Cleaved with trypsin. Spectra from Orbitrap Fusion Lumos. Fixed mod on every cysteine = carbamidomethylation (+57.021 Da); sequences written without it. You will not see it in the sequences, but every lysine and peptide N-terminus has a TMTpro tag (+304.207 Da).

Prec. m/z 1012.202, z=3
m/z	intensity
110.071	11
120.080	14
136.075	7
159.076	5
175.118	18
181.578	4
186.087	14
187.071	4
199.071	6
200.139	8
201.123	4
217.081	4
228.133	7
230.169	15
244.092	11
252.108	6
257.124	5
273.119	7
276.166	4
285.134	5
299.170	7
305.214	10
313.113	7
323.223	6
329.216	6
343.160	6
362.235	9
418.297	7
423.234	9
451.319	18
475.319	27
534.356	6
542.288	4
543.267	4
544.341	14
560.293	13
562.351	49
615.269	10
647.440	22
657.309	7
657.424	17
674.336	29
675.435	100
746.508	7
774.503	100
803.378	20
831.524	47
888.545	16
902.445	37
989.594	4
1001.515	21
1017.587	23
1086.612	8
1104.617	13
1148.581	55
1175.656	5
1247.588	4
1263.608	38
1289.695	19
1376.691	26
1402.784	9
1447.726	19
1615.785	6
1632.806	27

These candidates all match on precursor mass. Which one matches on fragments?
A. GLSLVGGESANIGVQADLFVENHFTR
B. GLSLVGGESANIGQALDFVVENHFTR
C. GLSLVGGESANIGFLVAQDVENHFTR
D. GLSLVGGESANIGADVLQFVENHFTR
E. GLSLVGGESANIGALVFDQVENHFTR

B (GLSLVGGESANIGQALDFVVENHFTR).

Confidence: confident, 99%
Explained peaks: 110.07: imm(H), 120.08: imm(F), 159.08: SA internal, 175.12: y1, 186.09: AN internal, 187.07: GE internal, 199.07: ES-H2O internal, 200.14: NI-CO internal, 201.12: LS internal, 217.08: ES internal, 228.13: NI internal, 244.09: EN internal, 252.11: NH internal, 257.12: GQA internal, 273.12: SAN internal, 276.17: y2, 285.13: HF internal, 299.17: ANI internal, 305.21: tag ion, 343.16: VEN internal, 362.24: b1, 423.23: y3, 475.32: b2, 534.36: a3, 543.27: y4-NH3, 544.34: b3-H2O, 560.29: y4, 562.35: b3, 647.44: a4, 657.31: y5-NH3, 657.42: b4-H2O, 674.34: y5, 675.44: b4, 746.51: a5, 774.50: b5, 803.38: y6, 831.52: b6, 888.55: b7, 902.45: y7, 989.59: a8, 1001.52: y8, 1017.59: b8, 1086.61: b9-H2O, 1104.62: b9, 1148.58: y9, 1175.66: b10, 1263.61: y10, 1289.70: b11, 1376.69: y11, 1402.78: b12, 1447.73: y12, 1615.79: y14-NH3, 1632.81: y14